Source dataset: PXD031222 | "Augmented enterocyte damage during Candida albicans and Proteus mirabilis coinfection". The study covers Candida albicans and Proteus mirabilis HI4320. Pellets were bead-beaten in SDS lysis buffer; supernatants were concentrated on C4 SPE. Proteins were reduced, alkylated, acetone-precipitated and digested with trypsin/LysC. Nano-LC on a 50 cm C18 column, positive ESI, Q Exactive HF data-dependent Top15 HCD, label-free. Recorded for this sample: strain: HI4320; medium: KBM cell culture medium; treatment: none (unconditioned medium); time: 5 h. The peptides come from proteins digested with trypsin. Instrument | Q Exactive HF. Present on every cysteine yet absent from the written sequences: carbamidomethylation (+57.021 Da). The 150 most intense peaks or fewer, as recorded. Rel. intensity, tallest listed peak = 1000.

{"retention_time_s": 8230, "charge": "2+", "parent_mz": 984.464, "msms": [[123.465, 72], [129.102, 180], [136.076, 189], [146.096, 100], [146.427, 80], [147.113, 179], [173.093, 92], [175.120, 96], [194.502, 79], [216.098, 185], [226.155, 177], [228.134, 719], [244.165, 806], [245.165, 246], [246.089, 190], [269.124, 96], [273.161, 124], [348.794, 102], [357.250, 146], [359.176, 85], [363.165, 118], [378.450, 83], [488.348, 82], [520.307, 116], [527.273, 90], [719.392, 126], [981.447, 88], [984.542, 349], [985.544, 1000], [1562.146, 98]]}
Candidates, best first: {"INMNTAEASDMAAQYLPK": "highly likely, 90%"}
Modifications: none; Elemental formula: C83H134N22O29S2; Backbone bonds with an ion: 6 of 17; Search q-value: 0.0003; Protein: DUF937 domain-containing protein (PMI3531, B4EWC4); Taxon: Proteus mirabilis; Order not shown by the fragments: I1-N2, N4-Q14
Fragment matches: 129.102 y1-H2O, 136.076 imm(Y), 147.113 y1, 173.093 internal-TA, 216.098 internal-NT, 226.155 y2-H2O, 228.134 b2, 244.165 y2, 246.089 internal-NM, 357.250 y3, 359.176 b3, 363.165 internal-AQY, 520.307 y4